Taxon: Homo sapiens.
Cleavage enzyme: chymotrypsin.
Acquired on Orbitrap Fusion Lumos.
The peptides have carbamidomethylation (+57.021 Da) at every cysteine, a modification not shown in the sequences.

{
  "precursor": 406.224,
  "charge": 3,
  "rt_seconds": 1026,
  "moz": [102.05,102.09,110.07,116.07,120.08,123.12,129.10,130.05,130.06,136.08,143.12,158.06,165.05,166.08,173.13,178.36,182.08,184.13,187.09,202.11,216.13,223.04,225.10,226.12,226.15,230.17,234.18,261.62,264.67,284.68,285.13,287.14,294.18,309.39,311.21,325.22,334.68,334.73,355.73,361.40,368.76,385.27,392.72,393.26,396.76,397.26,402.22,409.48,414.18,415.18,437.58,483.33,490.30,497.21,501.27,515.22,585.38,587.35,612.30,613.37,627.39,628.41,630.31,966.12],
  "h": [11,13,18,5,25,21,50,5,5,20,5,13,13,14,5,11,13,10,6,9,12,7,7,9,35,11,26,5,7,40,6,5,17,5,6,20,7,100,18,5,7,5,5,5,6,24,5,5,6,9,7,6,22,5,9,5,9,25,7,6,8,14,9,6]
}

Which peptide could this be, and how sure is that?
SKIGDEPPKVF (very strong)

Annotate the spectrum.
{"F immonium": 120.08, "y5": 587.35, "y4": 490.30, "y5++": 294.18, "y1": 166.08, "b2": 216.13, "E immonium": 102.05, "b5": 501.27, "b6": 630.31, "b6-H2O": 612.30, "b3-H2O": 311.21}

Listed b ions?
b2, b5 and b6.

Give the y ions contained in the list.
y1, y4 and y5.

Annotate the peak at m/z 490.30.
m/z 490.30 is due to y4, that is, the last 4 residues (PKVF), charge 1+.